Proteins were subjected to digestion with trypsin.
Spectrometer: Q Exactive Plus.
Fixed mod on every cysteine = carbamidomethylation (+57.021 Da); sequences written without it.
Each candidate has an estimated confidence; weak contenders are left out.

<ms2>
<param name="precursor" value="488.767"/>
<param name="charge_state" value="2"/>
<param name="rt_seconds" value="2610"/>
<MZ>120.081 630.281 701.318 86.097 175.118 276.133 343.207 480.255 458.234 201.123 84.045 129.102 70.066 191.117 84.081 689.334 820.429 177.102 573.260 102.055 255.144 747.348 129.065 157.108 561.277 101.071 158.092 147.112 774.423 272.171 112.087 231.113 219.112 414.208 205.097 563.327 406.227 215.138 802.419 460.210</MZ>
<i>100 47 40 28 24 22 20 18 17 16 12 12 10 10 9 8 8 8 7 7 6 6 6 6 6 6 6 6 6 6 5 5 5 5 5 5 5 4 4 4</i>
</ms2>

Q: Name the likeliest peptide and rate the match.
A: RQEFQIR
Est. probability: 0.90
Close rivals: nothing close

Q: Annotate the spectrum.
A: immonium F (120.08), immonium L/I (86.10), y1+ (175.12), parent-NH3++ (480.26), immonium E-H2O (84.05), b5+ (689.33), y6+ (820.43), immonium E (102.06), y1-H2O+ (157.11), b4+ (561.28), immonium Q (101.07), y1-NH3+ (158.09), a6+ (774.42), immonium R-NH3 (112.09), b3+ (414.21), y4+ (563.33), b6+ (802.42)

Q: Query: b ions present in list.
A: b3, b4, b5 and b6.

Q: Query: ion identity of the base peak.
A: Assignment for m/z 120.081: immonium F, i.e. the immonium ion of phenylalanine.

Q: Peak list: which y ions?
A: y1, y4 and y6.